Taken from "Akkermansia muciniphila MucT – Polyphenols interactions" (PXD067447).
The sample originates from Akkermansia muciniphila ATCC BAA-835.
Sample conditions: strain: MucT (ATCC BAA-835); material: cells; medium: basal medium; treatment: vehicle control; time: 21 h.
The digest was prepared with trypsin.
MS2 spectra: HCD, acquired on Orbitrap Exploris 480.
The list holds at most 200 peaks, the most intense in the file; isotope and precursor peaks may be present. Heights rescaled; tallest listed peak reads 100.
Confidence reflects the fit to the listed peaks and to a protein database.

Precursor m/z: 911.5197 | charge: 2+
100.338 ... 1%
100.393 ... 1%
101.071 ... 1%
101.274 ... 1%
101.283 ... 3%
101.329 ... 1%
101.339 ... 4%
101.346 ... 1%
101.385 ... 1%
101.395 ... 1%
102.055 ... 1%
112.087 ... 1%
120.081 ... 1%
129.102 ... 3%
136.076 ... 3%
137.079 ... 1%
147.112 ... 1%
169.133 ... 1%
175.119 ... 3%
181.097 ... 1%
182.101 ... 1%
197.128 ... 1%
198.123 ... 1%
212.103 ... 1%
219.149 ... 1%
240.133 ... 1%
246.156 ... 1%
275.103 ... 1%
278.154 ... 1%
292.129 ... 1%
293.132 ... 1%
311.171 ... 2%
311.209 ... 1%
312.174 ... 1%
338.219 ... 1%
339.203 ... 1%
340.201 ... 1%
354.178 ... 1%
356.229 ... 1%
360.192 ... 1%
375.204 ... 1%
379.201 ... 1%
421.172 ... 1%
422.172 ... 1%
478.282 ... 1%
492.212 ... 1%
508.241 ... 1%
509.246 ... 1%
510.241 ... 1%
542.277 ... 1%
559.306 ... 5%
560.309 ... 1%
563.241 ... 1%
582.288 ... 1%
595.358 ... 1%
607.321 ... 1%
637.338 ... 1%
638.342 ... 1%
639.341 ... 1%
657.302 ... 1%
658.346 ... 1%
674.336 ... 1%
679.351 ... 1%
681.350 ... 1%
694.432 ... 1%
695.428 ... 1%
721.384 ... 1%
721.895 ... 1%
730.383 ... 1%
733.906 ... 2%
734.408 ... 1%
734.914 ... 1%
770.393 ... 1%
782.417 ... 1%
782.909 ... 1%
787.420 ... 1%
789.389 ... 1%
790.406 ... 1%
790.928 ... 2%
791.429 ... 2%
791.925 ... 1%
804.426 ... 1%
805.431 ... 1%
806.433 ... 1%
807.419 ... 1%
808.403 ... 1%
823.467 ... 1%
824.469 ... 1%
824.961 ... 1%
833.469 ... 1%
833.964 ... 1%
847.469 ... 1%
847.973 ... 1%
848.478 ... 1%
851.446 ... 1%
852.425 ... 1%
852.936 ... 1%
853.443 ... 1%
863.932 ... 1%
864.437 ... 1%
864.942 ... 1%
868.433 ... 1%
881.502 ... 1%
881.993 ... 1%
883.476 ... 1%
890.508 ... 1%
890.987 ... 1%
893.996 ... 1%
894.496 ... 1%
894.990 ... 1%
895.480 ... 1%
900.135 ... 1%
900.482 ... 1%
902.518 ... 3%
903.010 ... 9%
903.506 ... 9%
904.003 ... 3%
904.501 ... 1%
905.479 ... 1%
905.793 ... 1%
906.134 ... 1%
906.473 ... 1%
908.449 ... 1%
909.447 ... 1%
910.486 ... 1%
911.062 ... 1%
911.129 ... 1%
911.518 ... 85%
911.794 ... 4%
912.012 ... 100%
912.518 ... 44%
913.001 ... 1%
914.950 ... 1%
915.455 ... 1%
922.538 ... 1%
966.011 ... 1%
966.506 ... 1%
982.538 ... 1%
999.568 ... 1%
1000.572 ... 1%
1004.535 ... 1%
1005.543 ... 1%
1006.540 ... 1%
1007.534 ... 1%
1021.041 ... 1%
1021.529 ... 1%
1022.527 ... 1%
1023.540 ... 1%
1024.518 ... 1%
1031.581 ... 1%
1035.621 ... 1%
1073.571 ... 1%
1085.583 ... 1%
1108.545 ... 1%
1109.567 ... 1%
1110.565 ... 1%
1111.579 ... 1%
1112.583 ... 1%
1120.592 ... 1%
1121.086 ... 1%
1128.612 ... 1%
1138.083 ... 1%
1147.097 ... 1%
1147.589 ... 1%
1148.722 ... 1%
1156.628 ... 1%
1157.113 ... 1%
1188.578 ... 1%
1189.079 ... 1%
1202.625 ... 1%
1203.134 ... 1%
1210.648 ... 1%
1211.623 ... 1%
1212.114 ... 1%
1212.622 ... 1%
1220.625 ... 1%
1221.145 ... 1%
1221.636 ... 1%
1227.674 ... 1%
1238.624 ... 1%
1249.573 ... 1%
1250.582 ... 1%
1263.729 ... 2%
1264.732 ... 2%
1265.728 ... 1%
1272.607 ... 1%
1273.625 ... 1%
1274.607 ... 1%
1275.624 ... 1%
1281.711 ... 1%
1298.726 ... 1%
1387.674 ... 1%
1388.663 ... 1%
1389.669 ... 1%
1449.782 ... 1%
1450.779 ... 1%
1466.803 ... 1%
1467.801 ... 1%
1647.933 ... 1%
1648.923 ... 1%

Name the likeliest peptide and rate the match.
KINPAAVEVLLDNNRR
Conf.: firm, 99%
Other candidates: none in contention

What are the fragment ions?
  102.055 immonium E
  112.087 immonium R-NH3
  175.119 y1
  212.103 int. NP
  240.133 int. PAA
  338.219 b3-H2O
  339.203 b3-NH3
  354.178 int. NPAA
  356.229 b3
  542.277 y4-NH3
  559.306 y4
  560.309 y4 isotope
  595.358 b6
  657.302 y5-NH3
  674.336 y5
  694.432 b7
  733.906 y13^2+
  734.408 y13^2+ isotope
  734.914 y13^2+ 2nd isotope
  770.393 y6-NH3
  782.417 y14-NH3^2+
  787.420 y6
  790.928 y14^2+
  791.429 y14^2+ isotope
  791.925 y14^2+ 2nd isotope
  823.467 b8
  824.469 b8 isotope
  847.469 y15^2+
  847.973 y15^2+ isotope
  848.478 y15^2+ 2nd isotope
  883.476 y7-NH3
  902.518 precursor-H2O^2+
  903.010 precursor-NH3^2+
  903.506 precursor-NH3^2+ isotope
  904.003 precursor-NH3^2+ 2nd isotope
  904.501 precursor-NH3^2+ 3rd isotope
  911.518 precursor^2+
  912.012 precursor^2+ isotope
  912.518 precursor^2+ 2nd isotope
  922.538 b9
  982.538 y8-NH3
  999.568 y8
  1000.572 y8 isotope
  1035.621 b10
  1111.579 y9-NH3
  1112.583 y9-NH3 isotope
  1128.612 y9
  1210.648 y10-NH3
  1227.674 y10
  1263.729 b12
  1264.732 b12 isotope
  1265.728 b12 2nd isotope
  1298.726 y11
  1449.782 y13-NH3
  1450.779 y13-NH3 isotope
  1466.803 y13
  1467.801 y13 isotope
  1647.933 b15
  1648.923 b15 isotope
Likely co-fragmented peptide: YQEAAKLVTPNKNYSITEAVETMK, 3+, precursor 910.13. Ions: y1 147.112, y2 278.154, b2 292.129, y3 379.201, b3 421.172, b4 492.212, y4 508.241, b7 804.426, b9 1004.535, y9 1021.529